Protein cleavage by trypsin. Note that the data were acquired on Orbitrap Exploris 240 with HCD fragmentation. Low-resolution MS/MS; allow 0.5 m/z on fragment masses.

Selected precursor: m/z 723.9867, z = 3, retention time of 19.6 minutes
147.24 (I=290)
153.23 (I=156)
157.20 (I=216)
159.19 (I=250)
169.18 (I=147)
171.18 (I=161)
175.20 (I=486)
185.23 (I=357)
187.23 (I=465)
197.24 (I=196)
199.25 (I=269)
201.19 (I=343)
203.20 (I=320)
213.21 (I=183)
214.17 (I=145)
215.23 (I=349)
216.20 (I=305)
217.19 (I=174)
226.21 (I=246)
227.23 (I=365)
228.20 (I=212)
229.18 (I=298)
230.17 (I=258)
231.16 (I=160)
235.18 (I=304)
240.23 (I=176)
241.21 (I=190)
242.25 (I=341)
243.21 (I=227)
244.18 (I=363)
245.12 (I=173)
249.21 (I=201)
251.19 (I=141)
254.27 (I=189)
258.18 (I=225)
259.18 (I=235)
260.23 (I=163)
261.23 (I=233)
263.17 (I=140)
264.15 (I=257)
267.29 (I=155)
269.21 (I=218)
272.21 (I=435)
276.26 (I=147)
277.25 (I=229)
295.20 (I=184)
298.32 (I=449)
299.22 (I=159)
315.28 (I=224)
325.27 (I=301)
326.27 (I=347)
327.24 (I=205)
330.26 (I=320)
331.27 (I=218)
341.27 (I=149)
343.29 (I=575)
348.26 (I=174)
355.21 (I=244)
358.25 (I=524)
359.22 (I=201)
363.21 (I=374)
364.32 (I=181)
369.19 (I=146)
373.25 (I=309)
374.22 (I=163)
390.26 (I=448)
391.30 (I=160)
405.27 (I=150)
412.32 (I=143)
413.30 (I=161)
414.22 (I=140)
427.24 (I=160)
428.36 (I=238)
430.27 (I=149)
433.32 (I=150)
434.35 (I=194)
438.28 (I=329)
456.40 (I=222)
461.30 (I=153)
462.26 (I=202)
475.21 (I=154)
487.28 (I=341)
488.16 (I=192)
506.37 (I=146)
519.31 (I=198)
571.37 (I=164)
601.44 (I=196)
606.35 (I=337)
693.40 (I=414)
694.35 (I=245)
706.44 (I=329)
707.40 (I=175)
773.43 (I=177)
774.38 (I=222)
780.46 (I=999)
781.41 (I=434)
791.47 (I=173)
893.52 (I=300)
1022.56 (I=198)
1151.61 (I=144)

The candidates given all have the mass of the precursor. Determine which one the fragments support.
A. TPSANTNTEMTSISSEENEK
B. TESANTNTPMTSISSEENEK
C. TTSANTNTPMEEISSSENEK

The answer is TTSANTNTPMEEISSSENEK, option C. b and y ions matched to peaks: 7 for A, 7 for B and 14 for C.

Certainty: 0.99
What each peak is: y1 (147.24), a2 (175.20), b2 (203.20), y2-H2O (258.18), y2-NH3 (259.18), b3-H2O (272.21), y2 (276.26), b4-H2O (343.29), y3 (390.26), y3 13C (391.30), b5 (475.21), y4 (519.31), y5 (606.35), y6 (693.40), y6 13C (694.35), b8-H2O (773.43), y7 (780.46), y7 13C (781.41), b8 (791.47), y8 (893.52), y9 (1022.56), y10 (1151.61)